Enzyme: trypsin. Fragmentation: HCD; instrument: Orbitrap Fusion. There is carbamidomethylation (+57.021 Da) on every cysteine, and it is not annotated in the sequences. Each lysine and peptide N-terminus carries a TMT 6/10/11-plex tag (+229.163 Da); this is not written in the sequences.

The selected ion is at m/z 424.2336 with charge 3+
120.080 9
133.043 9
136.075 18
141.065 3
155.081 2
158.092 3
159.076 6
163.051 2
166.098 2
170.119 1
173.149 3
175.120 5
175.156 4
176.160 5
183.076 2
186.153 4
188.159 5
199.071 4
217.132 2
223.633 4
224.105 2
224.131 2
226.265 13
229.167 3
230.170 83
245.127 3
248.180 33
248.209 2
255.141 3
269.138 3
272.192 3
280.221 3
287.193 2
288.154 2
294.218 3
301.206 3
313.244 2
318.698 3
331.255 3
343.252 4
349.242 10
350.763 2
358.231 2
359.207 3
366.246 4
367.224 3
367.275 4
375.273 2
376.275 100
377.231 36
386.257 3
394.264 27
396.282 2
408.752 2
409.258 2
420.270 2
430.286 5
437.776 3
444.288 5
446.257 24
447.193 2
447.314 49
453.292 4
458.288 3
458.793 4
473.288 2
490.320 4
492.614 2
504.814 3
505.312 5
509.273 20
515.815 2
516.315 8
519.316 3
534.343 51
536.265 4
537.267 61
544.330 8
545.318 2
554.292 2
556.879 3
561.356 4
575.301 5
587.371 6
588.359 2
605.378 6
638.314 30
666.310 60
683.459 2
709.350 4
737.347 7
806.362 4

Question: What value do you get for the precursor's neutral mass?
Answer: 1269.679 Da; that is (m/z − 1.00728) times 3.

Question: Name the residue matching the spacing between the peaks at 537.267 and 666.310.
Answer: The step is 129.043; glutamate (E) has residue mass 129.043 and matches it.

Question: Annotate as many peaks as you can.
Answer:
  120.080 F immonium
  133.043 C(cam) immonium
  141.065 int AS-18
  159.076 int AS
  230.170 tag ion
  349.242 a1
  376.275 y1
  430.286 y2-17
  447.314 y2
  509.273 a2
  534.343 y3
  537.267 b2
  587.371 y4-18
  588.359 y4-17
  605.378 y4
  638.314 a3
  666.310 b3
  709.350 a4
  737.347 b4
  806.362 b5-18

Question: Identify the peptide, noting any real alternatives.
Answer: {"FCEASAK": "98%"}

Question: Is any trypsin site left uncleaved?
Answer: None were missed.

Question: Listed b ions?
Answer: b2, b3 and b4.